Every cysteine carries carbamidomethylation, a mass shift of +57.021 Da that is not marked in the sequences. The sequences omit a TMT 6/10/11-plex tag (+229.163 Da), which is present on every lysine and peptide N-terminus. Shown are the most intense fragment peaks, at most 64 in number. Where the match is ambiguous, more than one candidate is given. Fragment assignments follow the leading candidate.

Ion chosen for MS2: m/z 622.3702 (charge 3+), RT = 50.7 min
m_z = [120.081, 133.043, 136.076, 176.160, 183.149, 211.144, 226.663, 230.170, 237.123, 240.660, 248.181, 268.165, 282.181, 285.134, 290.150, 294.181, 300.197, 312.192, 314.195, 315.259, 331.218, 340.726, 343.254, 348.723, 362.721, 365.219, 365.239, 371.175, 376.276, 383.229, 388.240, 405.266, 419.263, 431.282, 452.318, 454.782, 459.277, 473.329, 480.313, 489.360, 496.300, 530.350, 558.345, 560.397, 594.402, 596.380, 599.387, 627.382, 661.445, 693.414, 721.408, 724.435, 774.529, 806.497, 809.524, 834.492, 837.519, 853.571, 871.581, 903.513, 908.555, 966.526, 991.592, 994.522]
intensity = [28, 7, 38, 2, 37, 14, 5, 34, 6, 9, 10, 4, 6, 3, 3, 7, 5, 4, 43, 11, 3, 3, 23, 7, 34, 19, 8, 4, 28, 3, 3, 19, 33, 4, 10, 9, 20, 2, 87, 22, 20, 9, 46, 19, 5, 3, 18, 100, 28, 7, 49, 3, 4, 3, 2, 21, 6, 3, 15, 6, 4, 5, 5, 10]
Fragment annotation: 376.276 = y1, 489.360 = y2, 560.397 = y3, 661.445 = y4, 774.529 = y5, 871.581 = y6, 331.218 = b1, 388.240 = b2, 459.277 = b3, 558.345 = b4, 721.408 = b5, 834.492 = b6, 994.522 = b7, 853.571 = y6-H2O, 431.282 = a3, 530.350 = a4, 693.414 = a5, 806.497 = a6, 966.526 = a7, 294.181 = internal PLT-H2O, 312.192 = internal PLT, 371.175 = internal LCP, 383.229 = internal PLTA, 133.043 = imm(C(cam)), 136.076 = imm(Y), 230.170 = tag ion
Assignment: TGAVYLCPLTALK 99%
Chemical formula: C80[13C]8H147N17[15N]2O22S
Calculated mass: 1864.0898 Da
Mass error: -0.5 ppm
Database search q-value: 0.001
From protein: Integrin alpha 3 variant B (Itga3, I4DUB5)
Organism: Rattus norvegicus
Observed mass: 1864.089 Da

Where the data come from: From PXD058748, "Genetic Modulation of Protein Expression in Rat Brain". Taxon: Rattus norvegicus. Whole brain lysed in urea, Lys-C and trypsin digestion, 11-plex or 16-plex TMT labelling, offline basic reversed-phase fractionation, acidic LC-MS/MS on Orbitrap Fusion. Digest: trypsin. Spectra were acquired by HCD fragmentation; the instrument was Orbitrap Fusion.